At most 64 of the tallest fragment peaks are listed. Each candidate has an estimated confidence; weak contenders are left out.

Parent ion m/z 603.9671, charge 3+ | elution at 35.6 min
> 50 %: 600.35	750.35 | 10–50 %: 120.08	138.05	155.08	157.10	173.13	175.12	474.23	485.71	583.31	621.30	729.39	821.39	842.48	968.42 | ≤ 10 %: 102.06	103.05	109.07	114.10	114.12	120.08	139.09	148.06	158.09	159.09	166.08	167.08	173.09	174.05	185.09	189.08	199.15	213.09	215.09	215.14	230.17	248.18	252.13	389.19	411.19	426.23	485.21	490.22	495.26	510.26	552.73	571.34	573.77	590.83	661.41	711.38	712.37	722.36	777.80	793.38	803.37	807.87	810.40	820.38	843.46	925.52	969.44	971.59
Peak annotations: 175.12 -> y(1), 600.35 -> y(5), 729.39 -> y(6), 842.48 -> y(7), 495.26 -> y(8)^2+, 474.23 -> b(2), 621.30 -> b(3), 750.35 -> b(4), 821.39 -> b(5), 968.42 -> b(6), 158.09 -> y(1)-NH3, 711.38 -> y(6)-H2O, 712.37 -> y(6)-NH3, 803.37 -> b(5)-H2O, 722.36 -> a(4), 157.10 -> int(PS-CO), 167.08 -> int(PS-H2O), 185.09 -> int(PS), 426.23 -> int(PSLQ), 102.06 -> Imm-E, 120.08 -> Imm-F, 230.17 -> cleaved tag
Best match: [TMT6plex]-DEFEAM[Oxidation]LEPSLQR
Confidence: 99%
Modified residues: a TMT 6/10/11-plex tag on the N-terminus and oxidation on M6; Mass error: -1.3 ppm; Intensity explained: 62%; Cleavages seen: 8 of 12; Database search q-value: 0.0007; Stretches of unproven order: D1-E2, P9-Q12

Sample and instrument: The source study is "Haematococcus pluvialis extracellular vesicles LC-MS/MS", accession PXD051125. Sample conditions: organism: Haematococcus pluvialis; material: extracellular vesicles from culture medium; treatment: high light (350 µmol/m2/s) and sodium acetate (45 mM) stress; extract: exosome protein extraction kit, tryptic peptides; method: TMT labelling, HPLC fractionation, LC-MS/MS. Enzyme: trypsin.